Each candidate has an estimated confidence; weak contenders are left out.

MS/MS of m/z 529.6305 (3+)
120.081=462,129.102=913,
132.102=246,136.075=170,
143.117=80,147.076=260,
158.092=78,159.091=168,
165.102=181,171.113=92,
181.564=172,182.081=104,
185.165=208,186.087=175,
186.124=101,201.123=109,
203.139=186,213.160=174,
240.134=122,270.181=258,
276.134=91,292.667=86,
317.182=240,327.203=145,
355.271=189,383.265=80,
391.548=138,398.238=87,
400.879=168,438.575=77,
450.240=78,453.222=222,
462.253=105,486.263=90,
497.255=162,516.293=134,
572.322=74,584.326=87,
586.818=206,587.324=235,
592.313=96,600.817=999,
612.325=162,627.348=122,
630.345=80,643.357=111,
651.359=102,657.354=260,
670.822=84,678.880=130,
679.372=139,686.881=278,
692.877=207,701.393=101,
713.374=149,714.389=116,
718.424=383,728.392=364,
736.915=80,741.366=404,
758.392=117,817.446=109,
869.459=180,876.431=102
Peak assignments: y1 +L (132.102) | y2 +A (203.139) | y7 (718.424) | y14(2+) (736.915) | b7 (612.325) | b8 +E (741.366) | b9 +K (869.459) | b12(2+) +PPH (600.817) | b13(2+) +L (657.354) | b14(2+) +A (692.877) | b15(2+) +A (728.392) | b12-NH3(2+) (592.313) | a7 (584.326) | int PPHLA (516.293)
Putative peptide: GGQGRGVEKPPHLAAL (high)
Modified residues: none | Chemical formula: C69H115N23O20 | Source protein: N-acylneuraminate cytidylyltransferase (CMAS, Q8NFW8) | Residues: 33-48 | Protein's organism: Homo sapiens | Observed mass: 1585.870 Da | Stretches of unproven order: Q3-V7, P10-H12

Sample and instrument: The sample material stems from Homo sapiens. Proteolytic enzyme: chymotrypsin. Instrument: Orbitrap Eclipse; fragmentation: HCD.